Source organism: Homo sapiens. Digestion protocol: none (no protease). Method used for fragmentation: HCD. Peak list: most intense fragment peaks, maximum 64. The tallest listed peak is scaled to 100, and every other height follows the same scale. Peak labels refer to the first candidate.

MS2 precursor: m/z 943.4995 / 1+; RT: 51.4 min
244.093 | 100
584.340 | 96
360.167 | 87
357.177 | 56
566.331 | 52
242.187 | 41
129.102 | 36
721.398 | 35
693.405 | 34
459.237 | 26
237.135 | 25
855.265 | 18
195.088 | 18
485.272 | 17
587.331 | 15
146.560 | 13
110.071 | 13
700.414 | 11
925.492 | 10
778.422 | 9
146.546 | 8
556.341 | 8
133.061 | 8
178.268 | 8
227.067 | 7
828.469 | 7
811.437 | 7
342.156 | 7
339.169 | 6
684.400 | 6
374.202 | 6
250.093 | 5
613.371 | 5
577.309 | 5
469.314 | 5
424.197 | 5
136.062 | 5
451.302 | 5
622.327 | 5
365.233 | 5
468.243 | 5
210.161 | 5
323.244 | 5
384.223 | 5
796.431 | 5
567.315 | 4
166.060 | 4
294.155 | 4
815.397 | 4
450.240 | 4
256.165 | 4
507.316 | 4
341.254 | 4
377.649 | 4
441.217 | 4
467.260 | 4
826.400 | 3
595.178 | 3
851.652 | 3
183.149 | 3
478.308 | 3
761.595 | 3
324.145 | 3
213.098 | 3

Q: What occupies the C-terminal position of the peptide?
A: Phenylalanine, written F.

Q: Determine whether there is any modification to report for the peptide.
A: Modifications to report: none.

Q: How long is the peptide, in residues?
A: Number of residues: 8.

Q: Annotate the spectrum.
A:
ion	m/z
y3+ +HGF	360.167
y4+ +V	459.237
y5+ +K	587.331
y6+ +L	700.414
y7+ +Q	828.469
b2+ +DQ	244.093
b3+ +L	357.177
b4+ +K	485.272
b5+ +V	584.340
b6+ +H	721.398
b7+ +G	778.422
y3-H2O+	342.156
b4-H2O+	467.260
b4-NH3+	468.243
b5-H2O+	566.331
b5-NH3+	567.315
a6+	693.405
precursor-H2O+	925.492
int HG	195.088
int VH	237.135
int LK	242.187
int VHG	294.155
int LKV	341.254
int QLKV	469.314
Imm-H	110.071

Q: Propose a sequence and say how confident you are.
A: DQLKVHGF, probability 99%

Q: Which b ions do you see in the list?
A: b2, b3, b4, b5, b6 and b7.

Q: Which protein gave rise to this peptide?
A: Eukaryotic translation initiation factor 1 (EIF1, P41567), residues 106 to 113.

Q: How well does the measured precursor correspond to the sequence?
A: Calculation gives m/z 943.4996, hence an error of -0.1 ppm.

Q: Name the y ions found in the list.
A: y3, y4, y5, y6 and y7.